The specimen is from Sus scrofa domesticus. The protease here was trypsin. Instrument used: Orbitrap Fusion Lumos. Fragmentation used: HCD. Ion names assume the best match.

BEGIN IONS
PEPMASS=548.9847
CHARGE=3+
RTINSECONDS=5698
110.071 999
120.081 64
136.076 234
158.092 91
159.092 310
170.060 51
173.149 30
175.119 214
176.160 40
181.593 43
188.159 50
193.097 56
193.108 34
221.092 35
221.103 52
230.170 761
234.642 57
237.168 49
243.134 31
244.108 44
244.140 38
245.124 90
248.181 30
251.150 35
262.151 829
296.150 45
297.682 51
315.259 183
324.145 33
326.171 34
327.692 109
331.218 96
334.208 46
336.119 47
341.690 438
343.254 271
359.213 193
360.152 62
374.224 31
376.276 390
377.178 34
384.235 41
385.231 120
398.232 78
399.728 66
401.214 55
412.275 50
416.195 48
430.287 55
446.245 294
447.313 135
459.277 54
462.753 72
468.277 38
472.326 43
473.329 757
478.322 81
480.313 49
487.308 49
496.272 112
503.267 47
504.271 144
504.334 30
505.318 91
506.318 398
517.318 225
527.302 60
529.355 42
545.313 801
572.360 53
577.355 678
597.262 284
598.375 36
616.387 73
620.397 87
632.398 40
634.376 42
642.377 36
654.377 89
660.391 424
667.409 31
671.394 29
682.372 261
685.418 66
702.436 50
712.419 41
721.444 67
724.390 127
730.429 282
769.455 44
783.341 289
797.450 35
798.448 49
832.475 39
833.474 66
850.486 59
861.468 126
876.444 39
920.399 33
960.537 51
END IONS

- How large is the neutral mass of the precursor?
  Subtract 1.00728 from the m/z and multiply the result by 3: 1643.932 Da.

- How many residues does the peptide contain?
  Residue count: 10.

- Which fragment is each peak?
  110.071 -> imm(H); 545.313 -> b3; 230.170 -> whole tag; 473.329 -> y2; 341.690 -> b4(2+); 376.276 -> y1; 446.245 -> b2; 682.372 -> b4; 517.318 -> a3; 359.213 -> b1; 504.271 -> b7-H2O(2+); 331.218 -> a1; 654.377 -> a4; 620.397 -> y3; 398.232 -> b5(2+); 462.753 -> b6(2+); 721.444 -> y4; 120.081 -> imm(F); 527.302 -> b3-H2O; 850.486 -> y5; 237.168 -> y2(2+); 832.475 -> y5-H2O

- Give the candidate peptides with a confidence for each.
  (+229.16)-ESVHLETFPK(+229.16)
Match probability: 99%
Lower-ranked matches: none
Further peaks fit a co-eluting peptide: (+229.16)-IYAM(+15.99)HWGYDSR, charge 3, m/z 548.60; its peaks: 175.119 -> y1; 262.151 -> y2; 377.178 -> y3; 506.318 -> b2; 577.355 -> b3; 597.262 -> y5; 724.390 -> b4; 783.341 -> y6; 920.399 -> y7